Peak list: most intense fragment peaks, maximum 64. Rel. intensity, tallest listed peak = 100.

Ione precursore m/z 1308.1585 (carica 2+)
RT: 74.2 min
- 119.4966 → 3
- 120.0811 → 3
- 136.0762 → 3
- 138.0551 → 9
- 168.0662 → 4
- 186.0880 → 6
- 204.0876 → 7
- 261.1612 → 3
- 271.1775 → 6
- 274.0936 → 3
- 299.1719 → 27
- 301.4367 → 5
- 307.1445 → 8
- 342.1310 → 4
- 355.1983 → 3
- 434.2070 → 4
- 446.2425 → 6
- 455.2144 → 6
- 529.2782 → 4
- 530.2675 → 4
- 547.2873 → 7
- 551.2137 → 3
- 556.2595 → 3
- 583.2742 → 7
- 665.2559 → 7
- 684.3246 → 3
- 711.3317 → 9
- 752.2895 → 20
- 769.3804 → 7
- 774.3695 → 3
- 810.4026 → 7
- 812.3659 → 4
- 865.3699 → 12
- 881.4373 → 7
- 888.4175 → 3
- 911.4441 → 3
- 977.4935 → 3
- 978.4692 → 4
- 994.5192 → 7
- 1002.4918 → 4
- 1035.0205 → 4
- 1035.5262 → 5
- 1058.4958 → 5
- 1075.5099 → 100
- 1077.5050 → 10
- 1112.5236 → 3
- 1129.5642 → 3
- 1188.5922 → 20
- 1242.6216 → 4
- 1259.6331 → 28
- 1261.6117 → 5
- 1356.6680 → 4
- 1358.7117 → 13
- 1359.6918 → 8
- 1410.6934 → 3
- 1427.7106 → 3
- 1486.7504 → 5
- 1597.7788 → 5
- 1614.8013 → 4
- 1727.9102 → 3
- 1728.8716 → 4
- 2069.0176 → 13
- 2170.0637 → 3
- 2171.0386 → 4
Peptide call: NALFTPDELQQVALPLLSNEDC(+57.02)K
How sure: 99%
Modified residues: carbamidomethylation on C22 | Calculated monoisotopic mass: 2614.2949 Da | Share of listed intensity explained: 76% | Bond coverage: 17 of 22
Assignments:
  1075.5099 y9
  1259.6331 y11
  299.1719 b3
  752.2895 y6
  1188.5922 y10
  1358.7117 y12
  2069.0176 y18
  865.3699 y7
  711.3317 internal-PDELQQ
  307.1445 y2
  665.2559 y5
  547.2873 b5
  583.2742 internal-PDELQ
  186.0880 b2
  271.1775 a3
  446.2425 b4
  455.2144 internal-PDEL
  1058.4958 y9-NH3
  1035.5262 y18^2+ M+1
  1597.7788 y14-NH3
  1486.7504 y13
  342.1310 internal-PDE
  1614.8013 y14
  1356.6680 b12
  978.4692 y8
  530.2675 b5-NH3
  1242.6216 y11-NH3
  1035.0205 y18^2+
  529.2782 b5-H2O
  551.2137 y4
  1410.6934 b13-NH3
  977.4935 y17-H2O^2+
  888.4175 b8
  1129.5642 b10
  2170.0637 y19
  1727.9102 y15
  120.0811 imm F
  1427.7106 b13
  261.1612 internal-LF
  1112.5236 b10-NH3

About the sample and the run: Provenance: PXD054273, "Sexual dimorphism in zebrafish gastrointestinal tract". Biological source: Danio rerio. Conditions of this sample: material: gastrointestinal tract. Cleaved with trypsin. The spectra come from Q Exactive HF, and fragmentation was by HCD.